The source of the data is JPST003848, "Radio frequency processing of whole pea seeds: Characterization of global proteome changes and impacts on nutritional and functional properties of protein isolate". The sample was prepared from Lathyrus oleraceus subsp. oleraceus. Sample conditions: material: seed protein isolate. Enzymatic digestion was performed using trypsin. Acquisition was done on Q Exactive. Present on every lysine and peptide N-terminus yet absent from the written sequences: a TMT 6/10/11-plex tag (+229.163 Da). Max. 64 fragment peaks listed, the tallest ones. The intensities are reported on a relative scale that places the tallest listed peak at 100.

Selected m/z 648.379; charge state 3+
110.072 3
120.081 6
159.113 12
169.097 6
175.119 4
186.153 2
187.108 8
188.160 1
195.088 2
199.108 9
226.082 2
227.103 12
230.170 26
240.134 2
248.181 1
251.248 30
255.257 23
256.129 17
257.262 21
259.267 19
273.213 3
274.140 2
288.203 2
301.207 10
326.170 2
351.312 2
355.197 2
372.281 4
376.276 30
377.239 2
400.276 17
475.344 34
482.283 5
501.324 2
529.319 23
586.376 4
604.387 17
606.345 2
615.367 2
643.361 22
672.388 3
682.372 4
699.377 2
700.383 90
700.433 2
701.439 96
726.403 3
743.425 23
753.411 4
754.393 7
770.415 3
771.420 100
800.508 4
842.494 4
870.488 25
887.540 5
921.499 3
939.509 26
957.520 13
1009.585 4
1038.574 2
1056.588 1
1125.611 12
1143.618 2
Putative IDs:
#1 AVENGAVSVSVPEVK - 99%
Chemical formula: C80[13C]8H149N19[15N]2O27; Theoretical neutral mass: 1942.1141 Da; Intensity explained: 82%; Backbone bonds with an ion: 14 of 14; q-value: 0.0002; Source protein: VOC domain-containing protein (KIW84_075951, A0A9D4VV01); Taxon: Pisum sativum; Measured neutral mass: 1942.115 Da
Peak annotations:
376.28  y1+
475.34  y2+
604.39  y3+
701.44  y4+
800.51  y5+
887.54  y6+
301.21  b1+
400.28  b2+
529.32  b3+
643.36  b4+
700.38  b5+
771.42  b6+
870.49  b7+
957.52  b8+
1056.59  b9+
1143.62  b10+
586.38  y3-H2O+
682.37  b5-H2O+
753.41  b6-H2O+
754.39  b6-NH3+
939.51  b8-H2O+
1038.57  b9-H2O+
1125.61  b10-H2O+
273.21  a1+
372.28  a2+
501.32  a3+
615.37  a4+
672.39  a5+
743.43  a6+
842.49  a7+
159.11  int(VS-CO)
169.10  int(VS-H2O)
187.11  int(VS)
199.11  int(PE-CO)
227.10  int(PE)
256.13  int(SVS-H2O)
274.14  int(SVS)
326.17  int(VPE)
230.17  whole tag